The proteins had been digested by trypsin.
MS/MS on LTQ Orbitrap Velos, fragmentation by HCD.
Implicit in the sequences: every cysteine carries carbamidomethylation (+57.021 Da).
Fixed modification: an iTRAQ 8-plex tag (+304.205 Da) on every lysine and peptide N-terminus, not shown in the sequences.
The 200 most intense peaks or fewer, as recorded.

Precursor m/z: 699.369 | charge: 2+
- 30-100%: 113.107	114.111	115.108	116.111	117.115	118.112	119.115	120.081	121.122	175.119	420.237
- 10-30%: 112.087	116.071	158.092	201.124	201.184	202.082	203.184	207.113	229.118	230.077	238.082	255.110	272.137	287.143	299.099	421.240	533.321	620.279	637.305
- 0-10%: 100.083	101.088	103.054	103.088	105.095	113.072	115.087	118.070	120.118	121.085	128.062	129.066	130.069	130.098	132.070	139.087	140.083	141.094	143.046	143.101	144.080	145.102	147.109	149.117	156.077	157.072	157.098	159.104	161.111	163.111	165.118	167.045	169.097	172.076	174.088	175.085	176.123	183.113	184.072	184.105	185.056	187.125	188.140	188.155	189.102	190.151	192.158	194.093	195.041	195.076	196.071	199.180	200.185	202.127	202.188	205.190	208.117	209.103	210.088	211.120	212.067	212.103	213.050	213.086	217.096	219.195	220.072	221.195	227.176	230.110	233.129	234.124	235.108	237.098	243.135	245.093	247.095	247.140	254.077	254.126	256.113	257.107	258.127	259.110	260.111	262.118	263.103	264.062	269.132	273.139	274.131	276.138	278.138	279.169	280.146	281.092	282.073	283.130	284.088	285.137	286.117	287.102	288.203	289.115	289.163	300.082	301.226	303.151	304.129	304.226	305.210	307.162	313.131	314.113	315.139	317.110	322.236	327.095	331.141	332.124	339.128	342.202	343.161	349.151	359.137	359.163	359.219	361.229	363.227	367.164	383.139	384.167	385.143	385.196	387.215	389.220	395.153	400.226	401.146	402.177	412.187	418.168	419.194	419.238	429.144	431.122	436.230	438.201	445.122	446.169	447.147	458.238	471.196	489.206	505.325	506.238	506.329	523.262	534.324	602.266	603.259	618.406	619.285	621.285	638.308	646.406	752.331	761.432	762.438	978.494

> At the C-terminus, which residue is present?
The residue is arginine (R).

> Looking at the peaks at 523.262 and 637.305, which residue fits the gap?
They sit 114.043 apart, and that matches asparagine (N) (residue mass 114.043).

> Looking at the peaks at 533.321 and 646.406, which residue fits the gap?
Here the gap is 113.085, a match for leucine or isoleucine (L/I) with its residue mass of 113.084.

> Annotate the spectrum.
175.119 → y1
289.163 → y2
436.230 → y3
523.262 → y4
637.305 → y5
752.331 → y6
978.494 → y8
420.237 → b1
533.321 → b2
646.406 → b3
761.432 → b4
158.092 → y1-NH3
272.137 → y2-NH3
506.238 → y4-NH3
620.279 → y5-NH3
505.325 → a2
618.406 → a3
299.099 → int(DNS-H2O)
317.110 → int(DNS)
331.141 → int(NSF-H2O)
342.202 → int(LID)
343.161 → int(IDN)
349.151 → int(NSF)
112.087 → imm R-NH3
305.210 → intact tag
113.107 → reporter ion
114.111 → reporter ion
115.108 → reporter ion
116.111 → reporter ion
117.115 → reporter ion
118.112 → reporter ion
119.115 → reporter ion
120.118 → reporter ion
121.122 → reporter ion
176.123 → y1 13C
273.139 → y2-NH3 13C
421.240 → b1 13C
506.329 → a2 13C
534.324 → b2 13C
621.285 → y5-NH3 13C
638.308 → y5 13C
762.438 → b4 13C

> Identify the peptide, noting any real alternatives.
- DLIDNSFNR (99%)

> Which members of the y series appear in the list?
y1, y2, y3, y4, y5, y6 and y8.

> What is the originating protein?
pre-rRNA 2'-O-ribose RNA methyltransferase FTSJ3 (Ftsj3, Q5RJT2, Rattus norvegicus), residues 666 to 674 (other genes whose proteins hold it: 1).